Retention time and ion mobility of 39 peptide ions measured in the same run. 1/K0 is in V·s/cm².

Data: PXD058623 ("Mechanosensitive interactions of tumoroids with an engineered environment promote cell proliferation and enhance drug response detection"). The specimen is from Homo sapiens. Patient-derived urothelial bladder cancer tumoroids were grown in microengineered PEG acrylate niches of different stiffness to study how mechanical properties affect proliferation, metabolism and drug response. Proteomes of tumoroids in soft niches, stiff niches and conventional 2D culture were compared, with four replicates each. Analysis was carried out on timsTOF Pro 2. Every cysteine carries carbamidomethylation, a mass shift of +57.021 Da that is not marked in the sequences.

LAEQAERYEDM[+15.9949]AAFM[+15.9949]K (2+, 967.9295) RT 17.9 min; 1/K0 = 1.151
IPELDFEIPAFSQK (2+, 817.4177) RT 40.9 min; 1/K0 = 1.047
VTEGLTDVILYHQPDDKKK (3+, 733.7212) RT 24.3 min; 1/K0 = 0.916
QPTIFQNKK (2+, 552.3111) RT 11.0 min; 1/K0 = 0.853
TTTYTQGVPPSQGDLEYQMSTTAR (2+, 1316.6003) RT 26.6 min; 1/K0 = 1.238
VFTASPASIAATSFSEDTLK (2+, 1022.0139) RT 35.7 min; 1/K0 = 1.190
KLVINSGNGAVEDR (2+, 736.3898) RT 12.9 min; 1/K0 = 0.966
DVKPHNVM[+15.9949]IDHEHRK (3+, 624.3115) RT 6.2 min; 1/K0 = 0.853
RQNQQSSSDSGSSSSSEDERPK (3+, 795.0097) RT 4.7 min; 1/K0 = 0.997
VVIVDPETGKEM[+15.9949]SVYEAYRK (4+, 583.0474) RT 22.0 min; 1/K0 = 0.835
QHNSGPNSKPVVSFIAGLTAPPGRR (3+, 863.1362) RT 30.9 min; 1/K0 = 1.070
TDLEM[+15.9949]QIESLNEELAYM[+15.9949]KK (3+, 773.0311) RT 36.3 min; 1/K0 = 0.972
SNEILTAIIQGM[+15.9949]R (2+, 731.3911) RT 35.9 min; 1/K0 = 1.009
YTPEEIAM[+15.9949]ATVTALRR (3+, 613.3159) RT 36.5 min; 1/K0 = 0.865
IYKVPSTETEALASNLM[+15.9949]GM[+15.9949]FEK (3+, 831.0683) RT 33.0 min; 1/K0 = 1.045
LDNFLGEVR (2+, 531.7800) RT 29.2 min; 1/K0 = 0.851
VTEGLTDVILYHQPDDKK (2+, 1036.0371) RT 27.2 min; 1/K0 = 1.224
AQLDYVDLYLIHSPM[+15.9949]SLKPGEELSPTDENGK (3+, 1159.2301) RT 35.1 min; 1/K0 = 1.155
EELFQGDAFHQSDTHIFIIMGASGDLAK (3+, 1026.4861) RT 37.6 min; 1/K0 = 1.117
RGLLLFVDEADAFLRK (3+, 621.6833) RT 40.7 min; 1/K0 = 0.869
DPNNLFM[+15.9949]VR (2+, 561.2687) RT 27.5 min; 1/K0 = 0.843
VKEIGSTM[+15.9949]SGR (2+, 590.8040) RT 5.9 min; 1/K0 = 0.833
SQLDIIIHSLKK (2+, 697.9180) RT 30.8 min; 1/K0 = 1.000
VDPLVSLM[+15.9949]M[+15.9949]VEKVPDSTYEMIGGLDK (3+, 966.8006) RT 41.1 min; 1/K0 = 1.148
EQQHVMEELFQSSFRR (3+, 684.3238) RT 30.9 min; 1/K0 = 0.896
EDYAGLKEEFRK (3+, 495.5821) RT 16.1 min; 1/K0 = 0.767
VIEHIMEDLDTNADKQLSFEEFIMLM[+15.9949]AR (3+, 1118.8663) RT 41.6 min; 1/K0 = 1.103
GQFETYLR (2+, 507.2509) RT 22.7 min; 1/K0 = 0.831
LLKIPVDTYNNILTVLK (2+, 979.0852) RT 40.4 min; 1/K0 = 1.178
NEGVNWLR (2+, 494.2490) RT 24.1 min; 1/K0 = 0.796
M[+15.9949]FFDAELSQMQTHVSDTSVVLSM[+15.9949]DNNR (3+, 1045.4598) RT 35.3 min; 1/K0 = 1.193
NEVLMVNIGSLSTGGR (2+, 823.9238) RT 34.9 min; 1/K0 = 1.030
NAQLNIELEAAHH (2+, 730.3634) RT 21.9 min; 1/K0 = 0.998
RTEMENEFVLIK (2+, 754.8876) RT 28.6 min; 1/K0 = 1.018
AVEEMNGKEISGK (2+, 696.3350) RT 9.5 min; 1/K0 = 0.952
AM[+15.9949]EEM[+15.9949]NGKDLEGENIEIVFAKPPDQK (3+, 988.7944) RT 28.4 min; 1/K0 = 1.129
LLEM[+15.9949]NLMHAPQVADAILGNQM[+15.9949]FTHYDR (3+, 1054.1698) RT 36.6 min; 1/K0 = 1.200
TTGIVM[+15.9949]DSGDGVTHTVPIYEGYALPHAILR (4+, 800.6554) RT 34.0 min; 1/K0 = 1.053
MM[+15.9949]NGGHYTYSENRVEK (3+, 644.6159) RT 8.3 min; 1/K0 = 0.853